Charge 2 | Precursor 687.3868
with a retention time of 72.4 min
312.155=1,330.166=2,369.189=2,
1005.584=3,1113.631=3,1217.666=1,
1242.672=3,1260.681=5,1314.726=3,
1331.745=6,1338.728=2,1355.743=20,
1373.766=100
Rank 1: RPDVGRYLREL (probable)
Error: +1.1 ppm; Source protein: Conserved oligomeric Golgi complex subunit 8 (COG8, Q96MW5); Organism: Homo sapiens
Fragment assignments: 369.189 b3, 1005.584 y8, 1113.631 b9, 1217.666 y10, 1242.672 b10, 1373.766 parent

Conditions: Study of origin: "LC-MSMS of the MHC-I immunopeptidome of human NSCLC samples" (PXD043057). Biological source: Homo sapiens. Sample details: material: lung tumor tissue; clinical group: non-small cell lung carcinoma; extract: MHC class I immunoprecipitation (W6/32), eluted peptides. Digestion: none; peptides measured without protease treatment. Instrument for these spectra: orbitrap.